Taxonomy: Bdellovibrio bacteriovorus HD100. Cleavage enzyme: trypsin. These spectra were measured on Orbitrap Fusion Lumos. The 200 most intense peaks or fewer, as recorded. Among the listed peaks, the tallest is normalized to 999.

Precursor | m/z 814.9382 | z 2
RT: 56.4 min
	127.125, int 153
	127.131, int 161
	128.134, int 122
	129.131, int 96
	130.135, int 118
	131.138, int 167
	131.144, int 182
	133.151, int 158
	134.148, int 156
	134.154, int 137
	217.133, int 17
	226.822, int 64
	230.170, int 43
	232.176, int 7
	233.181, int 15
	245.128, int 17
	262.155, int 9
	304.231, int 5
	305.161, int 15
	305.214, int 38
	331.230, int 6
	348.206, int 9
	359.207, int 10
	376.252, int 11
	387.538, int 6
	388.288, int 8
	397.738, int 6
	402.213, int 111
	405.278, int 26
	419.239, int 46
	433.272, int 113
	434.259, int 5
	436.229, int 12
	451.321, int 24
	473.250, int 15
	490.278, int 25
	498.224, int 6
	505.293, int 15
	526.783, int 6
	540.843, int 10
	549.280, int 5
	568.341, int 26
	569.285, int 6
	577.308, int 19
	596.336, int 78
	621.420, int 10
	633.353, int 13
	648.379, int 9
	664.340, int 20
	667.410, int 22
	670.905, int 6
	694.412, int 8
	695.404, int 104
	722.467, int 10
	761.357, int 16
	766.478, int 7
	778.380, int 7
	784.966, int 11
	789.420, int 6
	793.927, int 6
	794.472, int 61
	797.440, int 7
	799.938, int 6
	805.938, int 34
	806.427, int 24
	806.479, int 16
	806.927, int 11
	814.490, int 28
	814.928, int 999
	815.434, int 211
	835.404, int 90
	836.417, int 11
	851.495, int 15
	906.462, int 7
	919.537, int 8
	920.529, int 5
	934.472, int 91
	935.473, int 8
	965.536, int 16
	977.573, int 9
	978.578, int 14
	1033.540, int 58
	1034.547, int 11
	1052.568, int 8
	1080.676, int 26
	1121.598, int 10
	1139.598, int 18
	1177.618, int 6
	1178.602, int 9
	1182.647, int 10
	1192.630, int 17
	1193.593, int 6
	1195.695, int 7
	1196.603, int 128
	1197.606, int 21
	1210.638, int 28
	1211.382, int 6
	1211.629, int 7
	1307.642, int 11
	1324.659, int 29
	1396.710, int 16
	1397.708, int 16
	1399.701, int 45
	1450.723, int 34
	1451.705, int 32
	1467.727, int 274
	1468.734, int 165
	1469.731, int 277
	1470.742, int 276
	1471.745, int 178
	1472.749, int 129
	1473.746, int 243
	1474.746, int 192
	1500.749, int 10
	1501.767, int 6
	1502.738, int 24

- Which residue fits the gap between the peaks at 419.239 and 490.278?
  Gap of 71.039 observed, consistent with residue mass 71.037 for alanine (A).

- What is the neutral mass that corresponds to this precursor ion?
  A neutral mass of 1627.862 Da follows from (m/z − 1.00728) × 2.

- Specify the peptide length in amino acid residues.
  A total of 12 residues.

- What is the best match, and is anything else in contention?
  1. (+304.21)-QYVVGNSSAPFR (99%)

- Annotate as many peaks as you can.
  131.14,tag reporter
131.14,tag reporter
127.13,tag reporter
133.15,tag reporter
134.15,tag reporter
127.13,tag reporter
134.15,tag reporter
1196.60,y(11)
128.13,tag reporter
130.14,tag reporter
433.27,b(1)
402.21,y(3)-17
695.40,b(3)
129.13,tag reporter
934.47,y(9)
835.40,y(8)
596.34,b(2)
794.47,b(4)
1033.54,y(10)
419.24,y(3)
305.21,intact tag
805.94,precursor-18^2
1210.64,b(9)
405.28,a(1)
568.34,a(2)
490.28,y(4)
806.43,precursor-17^2
667.41,a(3)
1197.61,y(11) 13C
664.34,y(6)
577.31,y(5)
1139.60,b(8)
245.13,int PF
217.13,int PF-28
1192.63,b(9)-18
965.54,b(6)
761.36,y(7)-17
851.50,b(5)
305.16,y(2)-17
473.25,y(4)-17
1034.55,y(10) 13C
806.93,precursor-17^2 13C
1121.60,b(8)-18
1182.65,a(9)
1178.60,y(11)-18
1052.57,b(7)
935.47,y(9) 13C
778.38,y(7)
766.48,a(4)

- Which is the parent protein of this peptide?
  Cytochrome c domain-containing protein (Bd1159, Q6MNS8), residues 319 to 330.

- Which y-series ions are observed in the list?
  y3, y4, y5, y6, y7, y8, y9, y10 and y11.

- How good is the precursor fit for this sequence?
  The mass error is -1.5 ppm, as the calculated m/z is 814.9394.